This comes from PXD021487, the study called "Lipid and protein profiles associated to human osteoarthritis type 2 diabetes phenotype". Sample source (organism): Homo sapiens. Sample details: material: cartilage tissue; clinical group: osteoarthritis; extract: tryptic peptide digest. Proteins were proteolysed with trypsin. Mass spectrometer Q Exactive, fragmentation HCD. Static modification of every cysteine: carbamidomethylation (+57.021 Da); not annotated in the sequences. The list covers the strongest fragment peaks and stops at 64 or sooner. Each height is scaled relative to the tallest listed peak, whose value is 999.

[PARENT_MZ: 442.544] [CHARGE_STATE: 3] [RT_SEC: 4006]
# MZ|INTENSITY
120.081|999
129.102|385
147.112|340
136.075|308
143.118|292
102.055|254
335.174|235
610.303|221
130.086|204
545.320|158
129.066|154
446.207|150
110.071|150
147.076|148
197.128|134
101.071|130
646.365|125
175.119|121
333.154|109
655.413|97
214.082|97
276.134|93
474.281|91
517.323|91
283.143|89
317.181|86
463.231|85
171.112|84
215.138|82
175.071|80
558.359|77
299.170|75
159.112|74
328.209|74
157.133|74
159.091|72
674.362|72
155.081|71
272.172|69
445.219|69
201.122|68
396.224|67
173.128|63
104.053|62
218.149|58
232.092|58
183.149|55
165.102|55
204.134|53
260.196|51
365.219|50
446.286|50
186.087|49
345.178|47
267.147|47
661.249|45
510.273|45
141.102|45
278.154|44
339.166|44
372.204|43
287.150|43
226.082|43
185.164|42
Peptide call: SSGIENGAFQGMK (99%)
Modifications: none | Calculated mass: 1324.6082 Da | Explained intensity: 52% | Bonds covered: 8 of 12
Ions assigned: 147.11 is y1, 278.15 is y2, 335.17 is y3, 463.23 is y4, 610.30 is y5, 175.07 is b2, 232.09 is b3, 345.18 is b4, 129.10 is y1-H2O, 130.09 is y1-NH3, 445.22 is y4-H2O, 446.21 is y4-NH3, 214.08 is b3-H2O, 147.08 is a2, 317.18 is a4, 276.13 is internal GAF, 333.15 is internal FQG, 101.07 is imm. Q, 102.06 is imm. E, 104.05 is imm. M, 120.08 is imm. F